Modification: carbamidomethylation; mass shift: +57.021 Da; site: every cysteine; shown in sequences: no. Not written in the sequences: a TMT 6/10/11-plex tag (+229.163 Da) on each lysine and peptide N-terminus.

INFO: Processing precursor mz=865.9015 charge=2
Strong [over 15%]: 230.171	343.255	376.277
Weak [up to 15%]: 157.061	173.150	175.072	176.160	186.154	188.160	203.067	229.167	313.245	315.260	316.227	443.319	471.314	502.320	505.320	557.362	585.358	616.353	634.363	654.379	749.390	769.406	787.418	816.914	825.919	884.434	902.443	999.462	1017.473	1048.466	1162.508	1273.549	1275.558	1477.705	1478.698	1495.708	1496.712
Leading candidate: LQNS(ph)DDDEEK (firm)
Calculated monoisotopic mass: 1729.7813 Da
Explained intensity: 74%
Cleavages seen: 7 of 9
Protein match: RNA polymerase-associated protein LEO1 (Leo1, Q5XJE5)
Taxon: Mus musculus
Residues the ladder does not order: S4-D6
Peak annotations: y1 (376.277); y2 (505.320); y3 (634.363); y4 (749.390); b1 (343.255); b2 (471.314); b3 (585.358); y3-H2O (616.353); y7-H3PO4 (1048.466); y8-H3PO4 (1162.508); b4-H3PO4 (654.379); b5-H3PO4 (769.406); b6-H3PO4 (884.434); b7-H3PO4 (999.462); a1 (315.260); a2 (443.319); a3 (557.362); precursor-H3PO4^2 (816.914); cleaved tag (230.171)

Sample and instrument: Sample organism: Mus musculus.